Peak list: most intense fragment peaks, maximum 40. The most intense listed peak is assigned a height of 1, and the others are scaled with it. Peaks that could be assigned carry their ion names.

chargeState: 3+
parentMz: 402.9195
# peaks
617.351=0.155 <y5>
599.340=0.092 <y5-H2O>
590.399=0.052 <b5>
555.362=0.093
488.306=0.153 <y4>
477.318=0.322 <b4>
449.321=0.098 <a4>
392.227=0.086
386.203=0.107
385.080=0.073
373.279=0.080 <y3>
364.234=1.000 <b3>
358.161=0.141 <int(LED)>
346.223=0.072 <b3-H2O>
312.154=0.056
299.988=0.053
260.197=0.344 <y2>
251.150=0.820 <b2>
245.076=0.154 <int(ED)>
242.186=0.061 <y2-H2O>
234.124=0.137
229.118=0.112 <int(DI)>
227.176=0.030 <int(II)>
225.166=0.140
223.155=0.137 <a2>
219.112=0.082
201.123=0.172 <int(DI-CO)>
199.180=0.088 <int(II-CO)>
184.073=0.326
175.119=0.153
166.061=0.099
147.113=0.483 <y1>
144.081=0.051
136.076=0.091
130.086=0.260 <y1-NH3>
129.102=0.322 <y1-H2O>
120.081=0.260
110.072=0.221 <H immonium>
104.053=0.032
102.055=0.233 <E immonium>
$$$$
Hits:
#1 LHIILEDIIK | 0.99
PTMs: none | Chemical formula: C57H99N13O15 | Mass error: -1.4 ppm | Explained intensity: 75% | Cleavages seen: 8 of 9 | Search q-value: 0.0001 | From protein: Protein phosphatase 2C isoform beta (NCU00434, Q7RXS5) | Location: 249-258

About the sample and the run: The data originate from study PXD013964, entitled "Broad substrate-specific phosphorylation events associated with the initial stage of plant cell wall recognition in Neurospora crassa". Sample organism: Neurospora crassa. Mycelia lysed, reduced, alkylated, trypsin digested, C18 desalted; 200 µg peptides enriched for phosphopeptides by Fe3+-NTA IMAC; label-free LC-MS/MS on Q Exactive (HF) for global and phospho-proteome. The sample: strain: FGSC 2489; genotype: wild type; medium: Vogel's salts, pre-grown on 2% sucrose; treatment: glucomannodextrins; dose: 2 mM; time: 2 minute. Cleaved with trypsin.